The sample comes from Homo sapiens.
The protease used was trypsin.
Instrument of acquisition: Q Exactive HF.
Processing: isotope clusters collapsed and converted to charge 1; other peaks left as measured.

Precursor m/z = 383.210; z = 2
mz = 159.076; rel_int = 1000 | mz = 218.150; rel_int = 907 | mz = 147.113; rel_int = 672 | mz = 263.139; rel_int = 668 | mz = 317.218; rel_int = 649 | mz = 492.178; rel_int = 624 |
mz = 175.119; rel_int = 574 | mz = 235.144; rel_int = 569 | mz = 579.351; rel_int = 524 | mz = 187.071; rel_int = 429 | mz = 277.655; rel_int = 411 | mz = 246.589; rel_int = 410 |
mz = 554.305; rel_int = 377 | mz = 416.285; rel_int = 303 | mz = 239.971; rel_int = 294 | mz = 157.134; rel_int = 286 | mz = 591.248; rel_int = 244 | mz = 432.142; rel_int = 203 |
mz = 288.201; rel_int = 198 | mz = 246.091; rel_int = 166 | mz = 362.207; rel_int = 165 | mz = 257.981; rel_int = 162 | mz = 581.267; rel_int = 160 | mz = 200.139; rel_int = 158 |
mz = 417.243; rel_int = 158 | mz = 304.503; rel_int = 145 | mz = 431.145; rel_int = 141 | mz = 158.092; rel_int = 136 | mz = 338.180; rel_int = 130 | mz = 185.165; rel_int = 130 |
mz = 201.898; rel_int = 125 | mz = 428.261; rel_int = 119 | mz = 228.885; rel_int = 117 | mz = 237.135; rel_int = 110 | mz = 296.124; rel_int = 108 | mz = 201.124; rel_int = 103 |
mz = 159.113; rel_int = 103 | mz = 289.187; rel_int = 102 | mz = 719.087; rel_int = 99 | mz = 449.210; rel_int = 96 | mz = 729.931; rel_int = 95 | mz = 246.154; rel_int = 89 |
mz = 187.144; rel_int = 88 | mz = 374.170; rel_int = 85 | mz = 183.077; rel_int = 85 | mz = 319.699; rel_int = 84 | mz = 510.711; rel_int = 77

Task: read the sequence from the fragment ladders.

A neutral mass of 764.405 Da follows from the precursor at m/z 383.210 with charge 2+.

y series, C-terminal end first, starting from the mass of water plus a proton (19.018):
y1 147.113: +128.095 = K
y2 218.150: +71.037 = A
y3 317.218: +99.068 = V
y4 416.285: +99.067 = V
y5 579.351: +163.066 = Y
From the last y ion to the whole peptide (MH+): 186.06 = a gap that could be W, or A + D, or E + G

b series from the N-terminal end, starting value H+ (1.007):
b? 187.071: +186.064 = a gap that could be W, or A + D, or E + G
b? 449.210: +262.139 = a gap that could be V + Y
Between the last b ion and the whole peptide (MH+ - H2O): 298.19 = a gap, left open

From these steps alone: [186.064]YVVAK.

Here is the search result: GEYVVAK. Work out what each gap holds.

186.064: GE, 186.064 by calculation
Whole peptide: calculated 764.407 Da, measured 764.405.

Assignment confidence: very high
Identified fragments: 147.113 [y1], 159.076 [a2], 187.071 [b2], 200.139 [y2-H2O], 201.124 [y2-NH3], 218.150 [y2], 317.218 [y3], 362.207 [internal-YVV], 416.285 [y4], 449.210 [b4], 579.351 [y5]